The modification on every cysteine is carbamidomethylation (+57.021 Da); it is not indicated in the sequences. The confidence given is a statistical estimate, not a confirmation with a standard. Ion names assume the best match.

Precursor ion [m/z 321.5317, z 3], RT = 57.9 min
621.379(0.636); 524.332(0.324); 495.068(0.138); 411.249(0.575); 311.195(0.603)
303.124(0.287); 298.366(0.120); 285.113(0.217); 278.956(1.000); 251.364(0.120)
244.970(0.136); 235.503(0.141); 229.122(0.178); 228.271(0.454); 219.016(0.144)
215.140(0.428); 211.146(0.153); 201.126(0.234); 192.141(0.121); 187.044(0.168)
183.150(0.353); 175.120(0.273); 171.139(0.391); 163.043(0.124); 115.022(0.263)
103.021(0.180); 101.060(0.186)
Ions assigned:
* 175.120 = y1
* 201.126 = a2
* 229.122 = b2
* 311.195 = y5(2+)
* 411.249 = y3
* 524.332 = y4
* 621.379 = y5
Call: VELPIVHR
Posterior probability: 0.99
Could also be: -
Calculated mass: 961.5709 Da
Error: +2.5 ppm
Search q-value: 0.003
Source protein: Phenoloxidase-activating factor 2 (LOC112467240, A0A6J1R940)
Order taken from the database: V1-E2, V6-H7

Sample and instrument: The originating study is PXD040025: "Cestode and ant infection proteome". The sample was sourced from Temnothorax nylanderi. The proteins had been digested by trypsin. Instrument: Q Exactive HF (fragmentation by HCD).